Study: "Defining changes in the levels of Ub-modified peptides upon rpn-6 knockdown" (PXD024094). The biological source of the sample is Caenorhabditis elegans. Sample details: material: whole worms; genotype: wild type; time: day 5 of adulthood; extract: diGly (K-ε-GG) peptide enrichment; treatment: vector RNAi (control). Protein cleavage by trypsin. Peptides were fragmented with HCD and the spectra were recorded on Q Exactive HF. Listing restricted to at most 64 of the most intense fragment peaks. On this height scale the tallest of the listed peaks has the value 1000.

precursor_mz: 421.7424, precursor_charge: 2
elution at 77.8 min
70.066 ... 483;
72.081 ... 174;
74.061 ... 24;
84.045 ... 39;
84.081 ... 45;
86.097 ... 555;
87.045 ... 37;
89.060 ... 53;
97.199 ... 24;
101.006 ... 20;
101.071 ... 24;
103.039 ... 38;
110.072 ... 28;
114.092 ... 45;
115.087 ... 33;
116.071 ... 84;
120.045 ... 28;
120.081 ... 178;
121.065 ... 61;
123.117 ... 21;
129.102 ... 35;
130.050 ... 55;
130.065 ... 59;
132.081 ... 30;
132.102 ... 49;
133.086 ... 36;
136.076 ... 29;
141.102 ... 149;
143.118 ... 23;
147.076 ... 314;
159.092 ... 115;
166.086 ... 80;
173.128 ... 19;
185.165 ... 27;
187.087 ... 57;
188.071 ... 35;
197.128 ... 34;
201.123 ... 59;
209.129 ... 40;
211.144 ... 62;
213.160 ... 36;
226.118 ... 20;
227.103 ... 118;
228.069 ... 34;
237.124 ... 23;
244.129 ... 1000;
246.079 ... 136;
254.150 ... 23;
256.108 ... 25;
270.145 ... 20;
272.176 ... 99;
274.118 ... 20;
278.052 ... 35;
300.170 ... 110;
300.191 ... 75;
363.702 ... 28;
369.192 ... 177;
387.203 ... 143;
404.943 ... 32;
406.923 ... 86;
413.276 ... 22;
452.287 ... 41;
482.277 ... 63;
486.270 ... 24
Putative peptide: LWSLVPQ (prob. 80%)
Fragment matches: 70.066 = immonium P, 72.081 = immonium V, 84.045 = immonium Q-NH3, 86.097 = immonium L/I, 101.071 = immonium Q, 130.050 = y1-NH3, 147.076 = y1, 159.092 = immonium W, 173.128 = int SL-CO, 185.165 = int LV-CO, 197.128 = int VP, 201.123 = int SL, 213.160 = int LV, 226.118 = y2-H2O, 227.103 = y2-NH3, 244.129 = y2, 256.108 = int WS-H2O, 272.176 = a2, 274.118 = int WS, 300.170 = b2, 300.191 = int SLV, 369.192 = b3-H2O, 387.203 = b3, 482.277 = b4-H2O, 486.270 = int WSLV